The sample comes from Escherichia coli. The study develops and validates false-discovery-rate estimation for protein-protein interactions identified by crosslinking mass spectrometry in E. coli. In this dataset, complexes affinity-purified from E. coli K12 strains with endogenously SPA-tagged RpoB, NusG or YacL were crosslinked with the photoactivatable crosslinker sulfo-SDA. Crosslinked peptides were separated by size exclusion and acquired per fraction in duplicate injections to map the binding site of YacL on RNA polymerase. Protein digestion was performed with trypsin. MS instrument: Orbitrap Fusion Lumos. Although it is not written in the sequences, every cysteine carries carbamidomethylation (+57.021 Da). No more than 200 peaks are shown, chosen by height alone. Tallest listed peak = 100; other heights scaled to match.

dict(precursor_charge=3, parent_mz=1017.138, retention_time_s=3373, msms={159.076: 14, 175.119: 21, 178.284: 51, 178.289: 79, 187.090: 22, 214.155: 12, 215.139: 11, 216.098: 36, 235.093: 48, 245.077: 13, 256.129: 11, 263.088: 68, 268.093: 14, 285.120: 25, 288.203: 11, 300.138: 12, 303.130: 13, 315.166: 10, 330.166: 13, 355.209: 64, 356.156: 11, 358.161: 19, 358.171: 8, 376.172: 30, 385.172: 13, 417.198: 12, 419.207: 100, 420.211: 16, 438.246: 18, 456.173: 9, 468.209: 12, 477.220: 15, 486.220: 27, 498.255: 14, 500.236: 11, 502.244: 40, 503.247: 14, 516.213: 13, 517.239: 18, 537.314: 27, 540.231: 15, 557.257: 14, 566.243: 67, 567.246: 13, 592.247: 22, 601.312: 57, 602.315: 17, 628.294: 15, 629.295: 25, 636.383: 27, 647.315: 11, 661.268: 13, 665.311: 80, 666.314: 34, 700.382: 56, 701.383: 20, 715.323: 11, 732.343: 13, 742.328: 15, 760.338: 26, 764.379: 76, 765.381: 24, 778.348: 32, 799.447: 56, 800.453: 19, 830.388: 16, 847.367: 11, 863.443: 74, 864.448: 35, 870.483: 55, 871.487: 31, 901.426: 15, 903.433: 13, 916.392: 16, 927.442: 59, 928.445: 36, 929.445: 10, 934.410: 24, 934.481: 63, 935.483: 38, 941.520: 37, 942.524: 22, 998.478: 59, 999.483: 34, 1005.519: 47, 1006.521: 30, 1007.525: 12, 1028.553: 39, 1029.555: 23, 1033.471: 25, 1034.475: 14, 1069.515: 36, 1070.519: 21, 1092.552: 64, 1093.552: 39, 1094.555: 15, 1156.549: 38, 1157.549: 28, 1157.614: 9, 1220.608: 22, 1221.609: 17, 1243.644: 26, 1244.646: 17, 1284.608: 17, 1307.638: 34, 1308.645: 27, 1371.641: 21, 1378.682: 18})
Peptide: MMLTDSVSSVQIEDAASQSAAYVVM[Oxidation]PM[Oxidation]R
Estimated probability: 99%
Calculated mass: 3048.3912 Da
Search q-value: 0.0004
Protein match: Beta sliding clamp (dnaN, P0A990)
Protein positions: 338-365
Precursor neutral mass: 3048.392 Da
Residues whose order the peaks leave open: S6-V7, S8-A16, P26-M27
Explained peaks: y_1 (175.119), a_2 (235.093), b_2-H2O (245.077), b_2 (263.088), internal-SQS-H2O (285.120), internal-SQS (303.130), internal-SVQ (315.166), internal-LTD (330.166), y_3-CH4SO (355.209), b_3-H2O (358.161), internal-AASQ (358.171), b_3 (376.172), internal-LTDS (417.198), y_3 (419.207), y_3 isotope (420.211), b_4 (477.220), internal-QIED (486.220), y_4-CH4SO (502.244), y_4-CH4SO isotope (503.247), y_4 (566.243), y_4 isotope (567.246), b_5 (592.247), y_5-CH4SO (601.312), y_5-CH4SO isotope (602.315), b_6-H2O (661.268), y_5 (665.311), y_5 isotope (666.314), y_6-CH4SO (700.382), y_6-CH4SO isotope (701.383), b_7-H2O (760.338), y_6 (764.379), y_6 isotope (765.381), b_7 (778.348), b_8-H2O (847.367), y_7-CH4SO (863.443), y_7-CH4SO isotope (864.448), y_7 (927.442), y_7 isotope (928.445), y_7 2nd isotope (929.445), y_8-CH4SO (934.481), y_8-CH4SO isotope (935.483), y_8 (998.478), y_8 isotope (999.483), y_9-CH4SO (1005.519), y_9-CH4SO isotope (1006.521), y_9-CH4SO 2nd isotope (1007.525), b_10-H2O (1033.471), b_10-H2O isotope (1034.475), y_9 (1069.515), y_9 isotope (1070.519), y_10-CH4SO (1092.552), y_10-CH4SO isotope (1093.552), y_10-CH4SO 2nd isotope (1094.555), y_10 (1156.549), y_10 isotope (1157.549), y_11-CH4SO (1220.608), y_11-CH4SO isotope (1221.609), y_11 (1284.608), y_12-CH4SO (1307.638), y_12-CH4SO isotope (1308.645), y_12 (1371.641), y_13-CH4SO (1378.682)